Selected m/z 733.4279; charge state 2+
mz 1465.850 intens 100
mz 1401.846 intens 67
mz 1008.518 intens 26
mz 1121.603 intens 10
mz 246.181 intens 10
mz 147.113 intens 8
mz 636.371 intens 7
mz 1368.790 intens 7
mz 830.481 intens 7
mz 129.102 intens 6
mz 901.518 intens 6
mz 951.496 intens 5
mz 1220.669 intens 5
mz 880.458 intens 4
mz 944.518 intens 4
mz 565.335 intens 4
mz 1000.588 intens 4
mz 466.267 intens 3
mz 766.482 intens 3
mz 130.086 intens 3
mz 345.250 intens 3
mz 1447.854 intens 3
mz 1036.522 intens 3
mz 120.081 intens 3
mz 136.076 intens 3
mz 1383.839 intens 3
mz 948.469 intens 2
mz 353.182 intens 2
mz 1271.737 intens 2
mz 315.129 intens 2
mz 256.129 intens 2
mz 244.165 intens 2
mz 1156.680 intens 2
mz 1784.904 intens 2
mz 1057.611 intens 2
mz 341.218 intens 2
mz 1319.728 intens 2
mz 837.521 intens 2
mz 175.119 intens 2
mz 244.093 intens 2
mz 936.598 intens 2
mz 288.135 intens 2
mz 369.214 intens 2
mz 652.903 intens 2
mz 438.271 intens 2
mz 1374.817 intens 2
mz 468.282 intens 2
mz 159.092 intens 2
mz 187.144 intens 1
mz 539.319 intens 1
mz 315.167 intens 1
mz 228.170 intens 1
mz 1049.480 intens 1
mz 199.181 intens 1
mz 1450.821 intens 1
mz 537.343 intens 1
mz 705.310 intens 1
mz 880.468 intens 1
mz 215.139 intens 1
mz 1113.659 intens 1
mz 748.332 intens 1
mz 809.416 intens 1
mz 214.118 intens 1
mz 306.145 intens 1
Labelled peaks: y1-H2O 129.10 | y1-NH3 130.09 | y1 147.11 | y2-H2O 228.17 | y2 246.18 | PGT internal 256.13 | AGLV internal 341.22 | y3 345.25 | b4 353.18 | PGTI internal 369.21 | a5 438.27 | b5 466.27 | PGTIV internal 468.28 | a6 537.34 | PGTIVA internal 539.32 | b6 565.34 | b7 636.37 | y8-CH4SO 766.48 | y8 830.48 | y9-CH4SO 837.52 | b9 880.46 | y9 901.52 | b11-CH4SO 944.52 | b10 951.50 | y10 1000.59 | b11 1008.52 | b12 1121.60 | b13 1220.67 | y13 1271.74 | b14 1319.73 | y14 1368.79 | precursor 1465.85
Assignment: PPGTIVAPM(ox)AGLVVK
Chance of being right: 0.98
Close rivals: none close
Chemical formula: C67H116N16O18S | Calculated monoisotopic mass: 1464.8374 Da | Backbone bonds with an ion: 12 of 14 | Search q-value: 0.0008 | Specificity: one end was not made by the enzyme

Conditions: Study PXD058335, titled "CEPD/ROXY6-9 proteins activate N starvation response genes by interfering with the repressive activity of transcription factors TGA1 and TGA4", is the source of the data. The specimen is from Arabidopsis thaliana. Sample details: strain: Col-0; material: root; treatment: biotin 150 µM, 1 h; extract: streptavidin pull-down of biotinylated proteins. Proteolytic enzyme: trypsin. Data were collected on Q Exactive HF. Note that fragments of known charge are reported as if singly charged.